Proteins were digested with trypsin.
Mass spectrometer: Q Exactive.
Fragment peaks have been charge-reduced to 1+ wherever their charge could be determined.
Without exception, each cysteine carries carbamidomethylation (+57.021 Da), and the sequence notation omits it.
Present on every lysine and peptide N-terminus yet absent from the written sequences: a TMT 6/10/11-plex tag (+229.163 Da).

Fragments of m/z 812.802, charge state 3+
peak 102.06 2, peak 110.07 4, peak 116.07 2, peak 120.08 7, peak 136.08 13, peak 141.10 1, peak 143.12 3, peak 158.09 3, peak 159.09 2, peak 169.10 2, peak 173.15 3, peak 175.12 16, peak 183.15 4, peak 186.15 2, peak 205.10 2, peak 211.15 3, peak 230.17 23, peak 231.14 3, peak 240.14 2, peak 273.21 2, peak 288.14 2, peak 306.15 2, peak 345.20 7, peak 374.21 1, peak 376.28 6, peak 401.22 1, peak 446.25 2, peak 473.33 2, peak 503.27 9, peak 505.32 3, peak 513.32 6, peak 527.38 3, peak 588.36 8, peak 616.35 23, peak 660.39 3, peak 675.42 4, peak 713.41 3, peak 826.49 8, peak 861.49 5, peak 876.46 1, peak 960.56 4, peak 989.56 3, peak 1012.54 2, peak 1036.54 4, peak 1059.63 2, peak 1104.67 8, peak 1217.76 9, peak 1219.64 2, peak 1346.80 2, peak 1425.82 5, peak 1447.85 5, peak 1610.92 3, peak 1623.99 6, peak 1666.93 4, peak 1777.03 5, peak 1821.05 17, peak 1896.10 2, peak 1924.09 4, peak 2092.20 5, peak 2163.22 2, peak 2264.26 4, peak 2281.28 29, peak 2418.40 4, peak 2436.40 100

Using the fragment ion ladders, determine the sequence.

Neutral precursor mass: 2435.384 Da, from m/z 812.802 at charge 3+.

Starting from water plus a proton (19.018), the y series reads from the C-terminus:
y1 175.12: +156.10 = R
y? 513.32: +338.20 = a gap, left open
y? 660.39: +147.07 = F
y? 1104.67: +444.28 = a gap that could be K(+229.16) + S
y? 1217.76: +113.09 = L/I
y? 1346.80: +129.04 = E
y? 1447.85: +101.05 = T
y? 1610.92: +163.07 = Y
y? 1821.05: +210.13 = a gap that could be L/I + P
MH+ exceeds the last y ion by 615.34, corresponding to a gap, left open

Series: b; read from: N-terminus; start: a proton (1.007):
b1 345.20: +344.19 = D with the terminal +229.16
b2 446.25: +101.05 = T
b3 503.27: +57.02 = G
b4 616.35: +113.08 = L/I
b5 713.41: +97.06 = P
b6 826.49: +113.08 = L/I
b7 989.56: +163.07 = Y
b9 1219.64: +230.08 = a gap that could be E + T
b? 1777.03: +557.39 = a gap, left open
b? 1924.09: +147.06 = F
b? 2163.22: +239.13 = a gap, left open
The gap from the last b ion to the whole peptide (MH+, less water) is 255.16, which corresponds to a gap that could be R + V

Joining the ladders at b 2163.22 and y 175.12: 99.06 = V

That gives DTGLPLYTEL<gap 444.28>F<gap 239.13>VR; these steps do not settle the rest. I and L are not distinguished.

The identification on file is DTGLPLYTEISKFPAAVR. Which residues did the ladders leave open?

444.28 = SK(+229.16) (calculated 444.290)
239.13 = PAA (calculated 239.127)
Whole peptide: calculated 2435.383 Da, measured 2435.384.

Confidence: 99%
Ion assignments:
102.06 immonium E
120.08 immonium F
136.08 immonium Y
158.09 y1-NH3
175.12 y1
230.17 whole tag
240.14 internal-PAA
345.20 b1
374.21 internal-PLY
446.25 b2
503.27 b3
513.32 y5
588.36 a4
616.35 b4
660.39 y6
713.41 b5
826.49 b6
989.56 b7
1104.67 y8
1217.76 y9
1219.64 b9
1346.80 y10
1447.85 y11
1610.92 y12
1777.03 b12
1821.05 y14
1896.10 a13
1924.09 b13
2163.22 b16
2436.40 prec